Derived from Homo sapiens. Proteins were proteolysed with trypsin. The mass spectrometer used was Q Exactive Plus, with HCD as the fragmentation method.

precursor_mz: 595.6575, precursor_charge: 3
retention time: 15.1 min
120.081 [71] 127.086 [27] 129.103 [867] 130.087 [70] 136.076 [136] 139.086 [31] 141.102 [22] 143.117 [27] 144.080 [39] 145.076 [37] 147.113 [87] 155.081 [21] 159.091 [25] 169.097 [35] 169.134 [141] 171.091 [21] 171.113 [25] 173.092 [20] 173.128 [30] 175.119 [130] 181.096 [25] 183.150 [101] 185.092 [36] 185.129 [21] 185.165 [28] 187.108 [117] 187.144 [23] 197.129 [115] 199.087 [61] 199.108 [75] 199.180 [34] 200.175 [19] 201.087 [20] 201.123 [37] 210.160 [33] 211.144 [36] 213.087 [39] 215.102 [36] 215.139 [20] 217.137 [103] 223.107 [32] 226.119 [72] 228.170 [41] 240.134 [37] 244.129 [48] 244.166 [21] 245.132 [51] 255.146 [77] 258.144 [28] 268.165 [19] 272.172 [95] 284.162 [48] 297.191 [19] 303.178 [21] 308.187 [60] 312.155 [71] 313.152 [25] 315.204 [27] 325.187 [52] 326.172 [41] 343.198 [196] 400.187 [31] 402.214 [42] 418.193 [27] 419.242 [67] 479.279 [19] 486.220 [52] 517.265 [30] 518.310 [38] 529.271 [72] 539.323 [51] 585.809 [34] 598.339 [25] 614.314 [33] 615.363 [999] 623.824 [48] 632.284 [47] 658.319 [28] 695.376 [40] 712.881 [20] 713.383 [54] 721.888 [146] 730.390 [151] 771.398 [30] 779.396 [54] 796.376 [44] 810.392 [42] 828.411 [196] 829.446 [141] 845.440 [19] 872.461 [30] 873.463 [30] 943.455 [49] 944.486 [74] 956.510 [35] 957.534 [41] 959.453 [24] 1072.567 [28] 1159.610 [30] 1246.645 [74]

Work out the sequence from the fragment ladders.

The precursor at m/z 595.6575, charge 3+, has a neutral mass of 1783.951 Da.

y-ion series, C-terminus onward, starting at 19.018 (water plus a proton):
y1 175.119: +156.101 = R
y2 272.172: +97.053 = P
y3 419.242: +147.070 = F
y4 518.310: +99.068 = V
y5 615.363: +97.053 = P
y6 730.390: +115.027 = D
y? 1072.567: +342.177 = a gap that fits R + W (order open)
y? 1159.610: +87.043 = S
y? 1246.645: +87.035 = S
From: last y ion; to: whole peptide (MH+); difference: 538.31 = a gap, not read here

b series, reading in from the N-terminus, initial value a proton (1.007):
b2 228.170: +227.163 = a gap that fits K + V (order open)
b3 343.198: +115.028 = D
b5 539.323: +196.125 = a gap that fits P + V (order open)
b7 713.383: +174.060 = tentatively S + S
b8 828.411: +115.028 = D
b9 956.510: +128.099 = K

The complement of y 730.390 lies 99.07 from b 956.510: V

Partial sequence: [227.163 Da]D[196.125 Da]SSDKVDPVFPR.

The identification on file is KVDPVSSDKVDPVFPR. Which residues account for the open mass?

KV accounts for the 227.163 gap (calc. 227.163).
PV accounts for the 196.125 gap (calc. 196.121).
Peptide mass: 1783.947 Da (calculated).

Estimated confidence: 99%
Peaks accounted for:
175.119 → y1 +R
272.172 → y2 +P
419.242 → y3 +F
518.310 → y4 +V
615.363 → y5 +P
308.187 → y5²⁺
730.390 → y6 +D
479.279 → y8²⁺ +KV
1072.567 → y9 +D
1159.610 → y10 +S
1246.645 → y11 +S
623.824 → y11²⁺
721.888 → y13²⁺ +PV
779.396 → y14²⁺ +D
228.170 → b2 +KV
343.198 → b3 +D
539.323 → b5 +PV
713.383 → b7 +SS
828.411 → b8 +D
956.510 → b9 +K
585.809 → b11²⁺ +VD
255.146 → y2-NH3
402.214 → y3-NH3
598.339 → y5-NH3
712.881 → y13-H2O²⁺
210.160 → b2-H2O
211.144 → b2-NH3
325.187 → b3-H2O
326.172 → b3-NH3
695.376 → b7-H2O
810.392 → b8-H2O
200.175 → a2
315.204 → a3
169.097 → internal VS-H2O
169.134 → internal PV-CO
185.092 → internal DP-CO
187.108 → internal VS
197.129 → internal PV
213.087 → internal DP
215.102 → internal VD
244.129 → internal DK
284.162 → internal PVS
312.155 → internal VDP
418.193 → internal SSDK
486.220 → internal PVSSD
614.314 → internal PVSSDK
120.081 → imm. F